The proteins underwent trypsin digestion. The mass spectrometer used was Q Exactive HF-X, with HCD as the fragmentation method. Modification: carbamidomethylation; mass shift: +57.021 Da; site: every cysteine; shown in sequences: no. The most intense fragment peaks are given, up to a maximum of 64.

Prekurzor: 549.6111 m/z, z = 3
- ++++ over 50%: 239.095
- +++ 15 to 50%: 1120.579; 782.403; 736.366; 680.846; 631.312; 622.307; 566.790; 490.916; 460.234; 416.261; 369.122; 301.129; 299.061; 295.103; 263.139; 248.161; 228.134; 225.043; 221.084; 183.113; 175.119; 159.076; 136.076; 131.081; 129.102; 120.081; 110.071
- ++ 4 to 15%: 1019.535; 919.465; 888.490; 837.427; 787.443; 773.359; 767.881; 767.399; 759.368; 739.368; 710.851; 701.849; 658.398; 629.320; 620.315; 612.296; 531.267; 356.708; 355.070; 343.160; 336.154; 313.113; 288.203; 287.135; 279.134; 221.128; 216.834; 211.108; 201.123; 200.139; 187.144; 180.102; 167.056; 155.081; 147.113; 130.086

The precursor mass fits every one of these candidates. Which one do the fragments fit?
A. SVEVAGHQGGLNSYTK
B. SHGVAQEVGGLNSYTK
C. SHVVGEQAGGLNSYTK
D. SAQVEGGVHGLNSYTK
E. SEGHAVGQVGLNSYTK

D; SAQVEGGVHGLNSYTK. Matched b and y fragment ions: 4 for A, 4 for B, 4 for C, 11 for D and 4 for E.

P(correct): 99%
Assignments: H immonium = 110.07; y(1)-H2O = 129.10; y(1)-NH3 = 130.09; a(2) = 131.08; Y immonium = 136.08; y(1) = 147.11; b(2) = 159.08; y(2) = 248.16; b(3) = 287.14; int(VEGG) = 343.16; y(8)²⁺ = 460.23; y(11)²⁺ = 566.79; y(5) = 612.30; y(12)-H2O²⁺ = 622.31; y(12)²⁺ = 631.31; y(13)²⁺ = 680.85; y(14)-NH3²⁺ = 736.37; y(7) = 782.40; y(8) = 919.47